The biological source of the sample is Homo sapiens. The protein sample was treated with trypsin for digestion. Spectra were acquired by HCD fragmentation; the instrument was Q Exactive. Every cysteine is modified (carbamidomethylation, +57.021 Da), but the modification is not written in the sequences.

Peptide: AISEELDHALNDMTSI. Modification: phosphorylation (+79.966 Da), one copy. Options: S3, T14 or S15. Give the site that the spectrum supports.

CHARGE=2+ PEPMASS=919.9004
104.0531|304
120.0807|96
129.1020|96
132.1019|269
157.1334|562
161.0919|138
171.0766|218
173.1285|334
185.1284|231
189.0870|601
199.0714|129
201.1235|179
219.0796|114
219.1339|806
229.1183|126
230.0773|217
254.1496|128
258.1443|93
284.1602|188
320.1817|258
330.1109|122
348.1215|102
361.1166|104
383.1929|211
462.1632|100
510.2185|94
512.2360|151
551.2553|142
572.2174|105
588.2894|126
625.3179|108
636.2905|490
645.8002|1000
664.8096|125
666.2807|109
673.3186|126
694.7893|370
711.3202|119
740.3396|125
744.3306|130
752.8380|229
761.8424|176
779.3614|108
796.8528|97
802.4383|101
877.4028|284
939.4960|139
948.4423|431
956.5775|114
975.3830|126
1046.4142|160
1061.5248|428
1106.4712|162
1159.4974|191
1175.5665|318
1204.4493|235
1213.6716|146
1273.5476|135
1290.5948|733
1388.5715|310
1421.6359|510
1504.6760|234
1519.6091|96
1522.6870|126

The modification sits at S3, so the peptide is AIS[Phospho]EELDHALNDMTSI. y3 at 320.1817, b12++ at 694.7893 and b12 at 1388.5715 can be matched with the modification on S3, but not with it on T14. On the basis of y2 at 219.1339, b12++ at 694.7893 and b12 at 1388.5715, the site that fits is S3, not S15.

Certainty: 95%
Ion assignments:
- y1 +I, 132.10
- y2 +S, 219.13
- y3 +T, 320.18
- y13++, 744.33
- b2 +AI, 185.13
- b8, 975.38
- b9 +A, 1046.41
- b10 +L, 1159.50
- b11 +N, 1273.55
- b12 +D, 1388.57
- b12++, 694.79
- b13 +M, 1519.61
- y2-H2O, 201.12
- b3-H3PO4, 254.15
- b4-H3PO4, 383.19
- b5-H3PO4, 512.24
- b6-H3PO4, 625.32
- b7-H3PO4, 740.34
- b8-H3PO4, 877.40
- b9-H3PO4, 948.44
- b10-H3PO4, 1061.52
- b11-H3PO4, 1175.57
- b11-H3PO4++, 588.29
- b12-H3PO4, 1290.59
- b12-H3PO4++, 645.80
- b13-H3PO4, 1421.64
- b13-H3PO4++, 711.32
- b14-H3PO4, 1522.69
- b14-H3PO4++, 761.84
- a2, 157.13
- TS-CO internal, 161.09
- TS-H2O internal, 171.08
- TS internal, 189.09
- LD internal, 229.12
- ND internal, 230.08
- DMT-H2O internal, 330.11
- DMT internal, 348.12
- NDM internal, 361.12
- NDMT internal, 462.16
- M immonium, 104.05